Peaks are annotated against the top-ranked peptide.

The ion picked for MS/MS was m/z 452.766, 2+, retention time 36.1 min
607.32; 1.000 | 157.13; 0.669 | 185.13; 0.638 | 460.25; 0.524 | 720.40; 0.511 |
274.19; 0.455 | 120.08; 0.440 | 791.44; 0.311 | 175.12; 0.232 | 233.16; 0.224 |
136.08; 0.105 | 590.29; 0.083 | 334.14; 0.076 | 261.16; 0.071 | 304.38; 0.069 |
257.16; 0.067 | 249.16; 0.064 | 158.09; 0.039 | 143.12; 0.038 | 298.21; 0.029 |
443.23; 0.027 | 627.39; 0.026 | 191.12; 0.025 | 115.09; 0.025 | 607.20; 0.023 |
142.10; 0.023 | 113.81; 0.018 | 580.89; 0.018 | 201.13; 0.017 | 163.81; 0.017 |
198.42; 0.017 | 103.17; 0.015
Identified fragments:
120.08 → immonium F
157.13 → a2
158.09 → y1-NH3
175.12 → y1
185.13 → b2
233.16 → internal-IF-CO
257.16 → y2-NH3
261.16 → internal-IF
274.19 → y2
298.21 → b3
334.14 → internal-FGE
443.23 → y4-NH3
460.25 → y4
590.29 → y5-NH3
607.32 → y5
720.40 → y6
791.44 → y7
Suggested sequence: LAIFGEVR
Est. probability: 0.99
Next best: none found
Chemical formula: C42H69N11O11; Monoisotopic mass: 903.5178 Da

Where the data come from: Species: Prorocentrum donghaiense. Metaproteomic comparison of field-collected cells of the bloom-forming marine dinoflagellate Prorocentrum donghaiense at non-bloom, mid-bloom and late-bloom stages, asking how high biomass growth is sustained under low CO2 and inorganic nutrients. The deposited runs appear to be high-pH fractions of peptide samples. Sample details: material: cells (field phytoplankton); setting: coastal sea, dinoflagellate bloom area; extract: tryptic peptides, high-pH reversed-phase fraction. Proteins were subjected to digestion with trypsin. Instrument: Q Exactive HF (fragmentation by HCD).